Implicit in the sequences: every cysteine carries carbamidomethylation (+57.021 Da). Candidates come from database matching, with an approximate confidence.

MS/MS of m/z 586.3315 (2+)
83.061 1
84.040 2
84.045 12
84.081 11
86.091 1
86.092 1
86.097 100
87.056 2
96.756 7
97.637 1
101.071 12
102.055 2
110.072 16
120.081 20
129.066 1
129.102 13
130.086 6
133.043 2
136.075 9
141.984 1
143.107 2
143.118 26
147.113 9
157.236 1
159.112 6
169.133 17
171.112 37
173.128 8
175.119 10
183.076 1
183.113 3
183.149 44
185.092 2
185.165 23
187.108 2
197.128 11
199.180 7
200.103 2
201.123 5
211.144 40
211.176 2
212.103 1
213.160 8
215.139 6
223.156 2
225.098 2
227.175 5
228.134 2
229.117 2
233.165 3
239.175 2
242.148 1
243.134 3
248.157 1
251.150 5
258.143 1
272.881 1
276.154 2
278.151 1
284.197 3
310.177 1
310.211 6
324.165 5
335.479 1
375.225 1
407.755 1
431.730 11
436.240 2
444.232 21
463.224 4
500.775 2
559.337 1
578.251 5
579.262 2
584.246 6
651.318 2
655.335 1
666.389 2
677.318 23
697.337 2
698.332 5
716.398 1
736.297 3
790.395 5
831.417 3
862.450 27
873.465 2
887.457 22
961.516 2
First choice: LPVPSLESTTK
Est. probability: 0.65
Also possible: AVLPIVDNSSR isolated at M+1 - 0.10; anything else - 0.25
The fragments do not clearly separate these candidates.
Measured neutral mass: 1170.648 Da
Peak labels (top candidate):
147.113,y(1)
248.157,y(2)
436.240,y(4)
862.450,y(8)
431.730,y(8)^2+
961.516,y(9)
211.144,b(2)
310.211,b(3)
129.102,y(1)-H2O
130.086,y(1)-NH3
183.149,a(2)
84.045,immonium E-H2O
84.081,immonium K-NH3
86.097,immonium L/I
102.055,immonium E

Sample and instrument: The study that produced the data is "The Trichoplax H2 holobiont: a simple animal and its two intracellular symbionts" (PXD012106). The sample material stems from Trichoplax sp. H2. Conditions of this sample: material: whole animals. Proteolysis was carried out with trypsin. Precursors were fragmented using HCD; instrument: Q Exactive.